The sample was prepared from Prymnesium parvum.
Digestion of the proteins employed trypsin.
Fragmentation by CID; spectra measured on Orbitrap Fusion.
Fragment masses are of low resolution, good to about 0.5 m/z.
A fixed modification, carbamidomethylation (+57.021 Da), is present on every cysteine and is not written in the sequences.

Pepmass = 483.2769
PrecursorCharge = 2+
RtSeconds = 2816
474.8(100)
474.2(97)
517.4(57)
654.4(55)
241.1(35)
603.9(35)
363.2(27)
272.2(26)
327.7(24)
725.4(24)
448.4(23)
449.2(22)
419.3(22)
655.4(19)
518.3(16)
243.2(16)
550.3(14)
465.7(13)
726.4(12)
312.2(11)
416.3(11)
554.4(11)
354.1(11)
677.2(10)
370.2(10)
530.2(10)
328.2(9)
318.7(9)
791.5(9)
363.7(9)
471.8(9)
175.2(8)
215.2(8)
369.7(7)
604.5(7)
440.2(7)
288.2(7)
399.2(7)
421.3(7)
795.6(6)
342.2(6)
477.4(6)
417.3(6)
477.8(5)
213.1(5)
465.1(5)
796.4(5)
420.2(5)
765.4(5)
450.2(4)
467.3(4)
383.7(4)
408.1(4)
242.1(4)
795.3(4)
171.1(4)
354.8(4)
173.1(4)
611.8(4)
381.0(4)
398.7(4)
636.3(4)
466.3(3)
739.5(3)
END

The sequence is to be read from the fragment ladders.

The precursor ion (m/z 483.2769, charge 2+) has a neutral mass of 964.539 Da.

Stepping through the y ions from the C-terminus, beginning from water plus a proton (19.018):
y1 175.2: +156.2 = R
y2 288.2: +113.0 = L/I
y3 416.3: +128.1 = K/Q
y4 517.4: +101.1 = T
y5 654.4: +137.0 = H
y6 725.4: +71.0 = A
Going from the last y ion to the whole peptide (MH+): 240.1 = a gap (residues unknown)

With a proton (1.007) as the starting point, the b ladder from the N-terminus reads:
b ion 241.1: +240.1 = a gap (residues unknown)
b ion 312.2: +71.1 = A
b ion 550.3: +238.1 = a gap that may be H + T (this step gives no order)
b ion 791.5: +241.2 = a gap that may be K/Q + L/I (this step gives no order)
From the last b ion up to MH+ less water: 156.0 = R

Sequence with mass gaps: [gap 240.1]AHT(K/Q)LR. Leu and Ile weigh the same, so both are written L.

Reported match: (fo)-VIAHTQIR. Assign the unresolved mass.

(fo)-VI accounts for the 240.1 gap (calc. 240.147).
The peptide's calculated mass is 964.545 Da.

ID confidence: 0.90
Peaks accounted for:
  474.2 precursor-H2O++
  517.4 y4
  654.4 y5
  241.1 b2
  363.2 y6++
  327.7 y5++
  725.4 y6
  655.4 y5 isotope
  518.3 y4 isotope
  550.3 b5
  726.4 y6 isotope
  312.2 b3
  416.3 y3
  791.5 b7
  175.2 y1
  288.2 y2
  399.2 y3-NH3
  421.3 a4
  213.1 a2